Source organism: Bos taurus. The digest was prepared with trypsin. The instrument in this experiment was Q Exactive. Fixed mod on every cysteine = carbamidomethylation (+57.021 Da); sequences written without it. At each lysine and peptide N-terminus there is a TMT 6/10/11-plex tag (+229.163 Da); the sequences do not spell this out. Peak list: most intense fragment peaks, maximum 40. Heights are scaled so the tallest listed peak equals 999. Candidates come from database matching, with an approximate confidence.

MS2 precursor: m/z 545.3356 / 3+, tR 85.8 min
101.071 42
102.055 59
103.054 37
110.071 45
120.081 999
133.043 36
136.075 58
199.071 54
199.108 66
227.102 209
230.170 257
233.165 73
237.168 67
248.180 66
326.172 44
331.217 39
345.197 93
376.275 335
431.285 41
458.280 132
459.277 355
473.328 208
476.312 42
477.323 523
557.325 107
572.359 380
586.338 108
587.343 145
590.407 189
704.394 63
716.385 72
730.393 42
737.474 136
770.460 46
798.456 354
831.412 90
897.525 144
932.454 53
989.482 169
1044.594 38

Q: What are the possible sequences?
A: TQIPEVFLTK [99%]

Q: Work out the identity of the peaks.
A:
- 376.275: y1
- 477.323: y2
- 590.407: y3
- 737.474: y4
- 331.217: b1
- 459.277: b2
- 572.359: b3
- 798.456: b5
- 897.525: b6
- 1044.594: b7
- 431.285: a2
- 770.460: a5
- 199.108: internal PE-CO
- 227.102: internal PE
- 326.172: internal PEV
- 101.071: imm. Q
- 102.055: imm. E
- 120.081: imm. F
- 230.170: cleaved tag